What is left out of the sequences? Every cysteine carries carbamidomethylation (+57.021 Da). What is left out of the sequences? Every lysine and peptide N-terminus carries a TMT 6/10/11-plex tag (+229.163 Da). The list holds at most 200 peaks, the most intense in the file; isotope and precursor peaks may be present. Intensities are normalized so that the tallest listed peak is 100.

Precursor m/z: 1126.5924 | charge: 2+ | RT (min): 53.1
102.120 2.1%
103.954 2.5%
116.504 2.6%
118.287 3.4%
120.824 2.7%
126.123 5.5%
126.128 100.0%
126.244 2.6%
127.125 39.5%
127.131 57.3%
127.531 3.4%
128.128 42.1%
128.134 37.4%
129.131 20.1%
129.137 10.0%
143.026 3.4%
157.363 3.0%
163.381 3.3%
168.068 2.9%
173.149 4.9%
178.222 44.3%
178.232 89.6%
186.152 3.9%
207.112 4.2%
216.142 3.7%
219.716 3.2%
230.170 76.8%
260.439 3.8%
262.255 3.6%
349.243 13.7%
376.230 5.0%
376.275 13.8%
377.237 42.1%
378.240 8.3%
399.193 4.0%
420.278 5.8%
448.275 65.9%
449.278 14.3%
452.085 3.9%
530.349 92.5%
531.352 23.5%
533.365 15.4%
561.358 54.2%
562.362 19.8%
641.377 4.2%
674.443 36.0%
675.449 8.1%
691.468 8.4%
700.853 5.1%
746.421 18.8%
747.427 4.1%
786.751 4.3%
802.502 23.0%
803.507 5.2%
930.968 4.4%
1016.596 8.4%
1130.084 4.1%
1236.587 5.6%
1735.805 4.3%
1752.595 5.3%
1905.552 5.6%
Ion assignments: 376.275 y(1) +K | 530.349 y(3) +PG | 746.421 y(5) +SE | 1236.587 y(11) | 377.237 b(1) +F | 448.275 b(2) +A | 561.358 b(3) +L | 674.443 b(4) +L | 802.502 b(5) +Q | 1016.596 b(7) +VD | 641.377 y(4)-H2O | 349.243 a(1) | 420.278 a(2) | 533.365 a(3) | 230.170 tag ion | 126.123 reporter ion | 126.128 reporter ion | 127.125 reporter ion | 127.131 reporter ion | 128.128 reporter ion | 128.134 reporter ion | 129.131 reporter ion | 129.137 reporter ion | 378.240 b(1)+i | 449.278 b(2)+i | 531.352 y(3)+i | 562.362 b(3)+i | 675.449 b(4)+i | 747.427 y(5)+i | 803.507 b(5)+i
First choice: FALLQVDSGSGSDSEPGK
How sure: 99%
Modifications: only the fixed ones
Molecular formula: C92[13C]8H160N22[15N]2O34
Theoretical neutral mass: 2251.1738 Da
Mass error: -1.6 ppm
Cleavages seen: 9 of 17
Precursor neutral mass: 2251.170 Da

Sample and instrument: organism=Rattus norvegicus. Peptides were generated by digestion with trypsin. How were the spectra acquired? On Q Exactive, using HCD.